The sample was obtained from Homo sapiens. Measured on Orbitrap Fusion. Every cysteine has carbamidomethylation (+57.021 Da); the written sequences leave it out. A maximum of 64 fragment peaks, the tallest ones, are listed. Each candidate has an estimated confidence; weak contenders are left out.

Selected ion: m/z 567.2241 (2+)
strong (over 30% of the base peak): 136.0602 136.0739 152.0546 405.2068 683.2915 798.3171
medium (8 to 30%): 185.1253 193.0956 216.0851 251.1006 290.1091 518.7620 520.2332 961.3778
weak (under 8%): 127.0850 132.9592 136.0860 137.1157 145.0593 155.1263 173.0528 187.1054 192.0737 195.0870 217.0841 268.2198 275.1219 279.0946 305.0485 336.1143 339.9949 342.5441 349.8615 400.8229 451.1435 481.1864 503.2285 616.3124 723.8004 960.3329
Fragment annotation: 136.0739 imm. Y, 798.3171 y6, 683.2915 y5, 405.2068 y3, 520.2332 y4, 185.1253 y1, 251.1006 int. YD-CO, 961.3778 y7, 279.0946 int. YD, 451.1435 b4, 336.1143 b3, 145.0593 a2, 173.0528 b2, 481.1864 y7²⁺
Leading candidate: DGYDYDGYR(+10) 0.99
Modifications: a heavy SILAC label on R9 | Elemental formula: C43[13C]6H62N8[15N]4O19 | Monoisotopic mass: 1132.4337 Da | Bond coverage: 6 of 8 | Source protein: Serine/arginine-rich splicing factor 1 (SRSF1, Q07955) | Protein positions: 75-83 | Measured neutral mass: 1132.434 Da | Order taken from the database: D1-G2, G7-Y8